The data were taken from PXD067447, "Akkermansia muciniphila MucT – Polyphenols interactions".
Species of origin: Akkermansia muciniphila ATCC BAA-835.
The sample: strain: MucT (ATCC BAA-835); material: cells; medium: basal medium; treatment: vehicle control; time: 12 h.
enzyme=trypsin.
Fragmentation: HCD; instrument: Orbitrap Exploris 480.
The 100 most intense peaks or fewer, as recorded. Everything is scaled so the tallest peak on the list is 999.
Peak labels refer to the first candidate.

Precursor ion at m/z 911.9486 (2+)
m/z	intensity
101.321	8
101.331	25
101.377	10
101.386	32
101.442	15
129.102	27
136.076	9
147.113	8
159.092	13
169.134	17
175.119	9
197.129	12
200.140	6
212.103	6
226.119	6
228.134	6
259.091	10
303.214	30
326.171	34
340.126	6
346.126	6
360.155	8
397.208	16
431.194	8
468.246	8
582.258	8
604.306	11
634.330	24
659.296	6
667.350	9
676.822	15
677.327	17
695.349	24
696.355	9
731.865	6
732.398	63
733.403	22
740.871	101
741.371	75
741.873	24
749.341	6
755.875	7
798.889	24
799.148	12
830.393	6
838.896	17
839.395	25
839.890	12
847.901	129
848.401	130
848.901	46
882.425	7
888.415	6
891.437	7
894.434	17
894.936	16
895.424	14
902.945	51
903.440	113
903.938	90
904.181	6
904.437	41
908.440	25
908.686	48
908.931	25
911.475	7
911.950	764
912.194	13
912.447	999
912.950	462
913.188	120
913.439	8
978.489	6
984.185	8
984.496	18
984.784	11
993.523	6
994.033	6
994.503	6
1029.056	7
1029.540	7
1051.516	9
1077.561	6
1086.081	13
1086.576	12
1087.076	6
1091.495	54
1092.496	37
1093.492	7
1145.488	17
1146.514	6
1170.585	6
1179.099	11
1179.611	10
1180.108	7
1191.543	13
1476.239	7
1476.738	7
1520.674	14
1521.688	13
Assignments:
129.10  y1-H2O
147.11  y1
200.14  a2
228.13  b2
303.21  y2
659.30  b6
731.87  y14-H2O^2+
732.40  y7
733.40  y7 isotope
740.87  y14^2+
741.37  y14^2+ isotope
741.87  y14^2+ 2nd isotope
830.39  y8-NH3
838.90  b16^2+
839.40  b16^2+ isotope
839.89  b16^2+ 2nd isotope
902.95  parent-H2O^2+
903.44  parent-NH3^2+
903.94  parent-NH3^2+ isotope
904.44  parent-NH3^2+ 2nd isotope
911.95  parent^2+
912.45  parent^2+ isotope
912.95  parent^2+ 2nd isotope
994.50  y9
1051.52  y10
1091.50  b10
1092.50  b10 isotope
1093.49  b10 2nd isotope
1520.67  b15
1521.69  b15 isotope
Candidates:
  NLDGCRIGFDLGGSDRK, firm, 99%
PTMs: none; Theoretical neutral mass: 1821.8792 Da; Error: +1.9 ppm; Share of listed intensity explained: 71%; Source protein: ROK family protein (Amuc_0590, B2UPF0); Position in protein: 148-164; Protein's organism: Akkermansia muciniphila; Stretches of unproven order: N1-L2, G4-R6, F9-D10, L11-D15